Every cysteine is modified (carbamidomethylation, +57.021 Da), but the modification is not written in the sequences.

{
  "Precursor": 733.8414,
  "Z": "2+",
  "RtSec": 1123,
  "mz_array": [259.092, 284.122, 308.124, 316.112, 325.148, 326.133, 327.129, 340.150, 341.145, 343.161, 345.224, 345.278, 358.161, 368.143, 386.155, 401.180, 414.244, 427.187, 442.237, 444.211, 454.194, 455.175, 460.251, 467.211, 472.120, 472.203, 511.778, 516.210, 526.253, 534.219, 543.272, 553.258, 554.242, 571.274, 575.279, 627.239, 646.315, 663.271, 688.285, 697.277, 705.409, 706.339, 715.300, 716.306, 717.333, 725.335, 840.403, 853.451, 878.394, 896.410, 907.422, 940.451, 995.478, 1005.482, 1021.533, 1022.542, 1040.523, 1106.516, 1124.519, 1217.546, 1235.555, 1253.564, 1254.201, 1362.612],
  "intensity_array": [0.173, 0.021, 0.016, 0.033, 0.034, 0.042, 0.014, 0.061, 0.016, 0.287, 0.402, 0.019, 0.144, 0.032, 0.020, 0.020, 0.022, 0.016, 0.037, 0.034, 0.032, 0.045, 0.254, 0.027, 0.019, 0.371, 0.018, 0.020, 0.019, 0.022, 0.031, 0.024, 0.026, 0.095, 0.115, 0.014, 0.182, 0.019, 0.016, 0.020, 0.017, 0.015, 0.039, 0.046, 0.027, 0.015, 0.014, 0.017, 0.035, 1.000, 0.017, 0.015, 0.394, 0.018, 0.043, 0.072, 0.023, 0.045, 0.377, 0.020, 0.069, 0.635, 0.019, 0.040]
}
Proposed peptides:
* NVEEVYSADN[Deamidated]GLR, 0.99
Mods: deamidation on N10
Formula: C61H95N17O25
Bond coverage: 8 of 12
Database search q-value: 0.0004
Organism: Myxococcus xanthus
Residues whose order the peaks leave open: N1-V2, Y6-S7, G11-R13
Peak assignments: y8 = 896.410, y11 = 1253.564, y3 = 345.224, y9 = 995.478, y10 = 1124.519, b4 = 472.203, b3 = 343.161, y4 = 460.251, y6 = 646.315, int. EE = 259.092, int. VEE = 358.161, y5 = 575.279, b5 = 571.274, y11-H2O = 1235.555, int. VEE-H2O = 340.150, b4-NH3 = 455.175, y10-H2O = 1106.516, b3-NH3 = 326.133, y8-H2O = 878.394, a4 = 444.211, b3-H2O = 325.148, b4-H2O = 454.194, b5-NH3 = 554.242, b5-H2O = 553.258

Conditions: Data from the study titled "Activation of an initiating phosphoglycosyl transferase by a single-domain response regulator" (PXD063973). Taxonomy: Myxococcus xanthus DK 1622. Experimental condition: strain: DK1622 background; material: cells. Digestion protease: trypsin. The instrument was Orbitrap Exploris 480, and the fragmentation method was HCD.